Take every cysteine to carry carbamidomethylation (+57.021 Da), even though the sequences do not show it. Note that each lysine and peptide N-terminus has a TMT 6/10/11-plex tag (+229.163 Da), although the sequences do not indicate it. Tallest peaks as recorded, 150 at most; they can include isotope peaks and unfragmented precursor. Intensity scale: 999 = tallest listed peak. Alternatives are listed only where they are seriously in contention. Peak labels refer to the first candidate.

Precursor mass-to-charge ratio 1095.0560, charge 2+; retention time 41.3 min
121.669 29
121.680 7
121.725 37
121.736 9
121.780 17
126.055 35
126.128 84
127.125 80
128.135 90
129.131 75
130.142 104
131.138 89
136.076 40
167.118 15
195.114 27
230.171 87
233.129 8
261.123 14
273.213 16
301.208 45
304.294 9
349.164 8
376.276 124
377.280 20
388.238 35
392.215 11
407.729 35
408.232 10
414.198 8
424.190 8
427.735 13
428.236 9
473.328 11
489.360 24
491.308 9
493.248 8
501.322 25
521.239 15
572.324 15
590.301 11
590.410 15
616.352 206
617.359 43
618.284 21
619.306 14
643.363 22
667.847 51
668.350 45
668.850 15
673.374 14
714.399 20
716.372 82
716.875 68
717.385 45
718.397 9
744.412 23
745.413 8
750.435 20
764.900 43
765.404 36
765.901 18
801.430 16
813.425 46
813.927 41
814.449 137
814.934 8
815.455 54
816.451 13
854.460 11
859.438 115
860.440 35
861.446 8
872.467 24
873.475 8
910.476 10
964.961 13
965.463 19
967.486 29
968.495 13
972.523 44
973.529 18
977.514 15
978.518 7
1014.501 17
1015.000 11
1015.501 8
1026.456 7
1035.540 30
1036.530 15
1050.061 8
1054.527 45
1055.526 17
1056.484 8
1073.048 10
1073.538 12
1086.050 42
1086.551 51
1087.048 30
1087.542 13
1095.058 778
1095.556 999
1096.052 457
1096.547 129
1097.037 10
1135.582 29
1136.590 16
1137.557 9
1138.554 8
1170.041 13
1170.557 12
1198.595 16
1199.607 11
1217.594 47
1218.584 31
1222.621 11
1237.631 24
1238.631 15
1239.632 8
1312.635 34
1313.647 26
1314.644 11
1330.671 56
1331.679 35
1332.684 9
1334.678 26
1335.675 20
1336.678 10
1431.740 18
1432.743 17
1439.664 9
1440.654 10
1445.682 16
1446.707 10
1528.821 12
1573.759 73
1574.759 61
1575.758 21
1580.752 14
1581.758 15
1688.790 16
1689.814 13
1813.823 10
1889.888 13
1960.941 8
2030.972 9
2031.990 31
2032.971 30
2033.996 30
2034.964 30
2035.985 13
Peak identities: 376.276 y1 | 489.360 y2 | 590.410 y3 | 750.435 y4 | 910.476 y5 | 967.486 y6 | 1054.527 y7 | 1217.594 y8 | 1330.671 y9 | 1445.682 y10 | 1573.759 y12 | 1688.790 y13 | 301.208 b1 | 388.238 b2 | 501.322 b3 | 616.352 b4 | 673.374 b5 | 744.412 b6 | 859.438 b7 | 972.523 b8 | 1135.582 b9 | 1222.621 b10 | 1439.664 b12 | 1813.823 b15 | 273.213 a1 | 473.328 a3 | 1086.050 prec-H2O^2 | 1095.058 prec^2 | 136.076 Y immonium | 230.171 intact tag | 126.128 reporter ion | 127.125 reporter ion | 128.135 reporter ion | 129.131 reporter ion | 130.142 reporter ion | 131.138 reporter ion | 377.280 y1+i | 617.359 b4+i | 745.413 b6+i | 860.440 b7+i | 861.446 b7+2i | 968.495 y6+i | 973.529 b8+i | 1055.526 y7+i | 1086.551 prec-H2O^2+i | 1087.048 prec-H2O^2+2i | 1087.542 prec-H2O^2+3i | 1095.556 prec^2+i | 1096.052 prec^2+2i | 1096.547 prec^2+3i | 1136.590 b9+i | 1331.679 y9+i | 1332.684 y9+2i | 1574.759 y12+i | 1575.758 y12+2i
First choice: ASLN(+0.98)GADIYSGCCTLK, probability 99%
Formula: C87[13C]8H155N21[15N]2O31S2 | Error: +2.9 ppm | Share of listed intensity explained: 70% | Bonds covered: 15 of 15 | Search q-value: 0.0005 | Protein's organism: Rattus norvegicus | Order not fixed by the main ion series: none

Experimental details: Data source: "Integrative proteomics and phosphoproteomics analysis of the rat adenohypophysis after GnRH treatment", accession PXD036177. The material is from Rattus norvegicus. Conditions of this sample: material: adenohypophysis; multiplexed conditions: negative control and GnRH (gonadorelin) treated. The proteins underwent trypsin digestion. Run on Q Exactive HF, fragmented with HCD.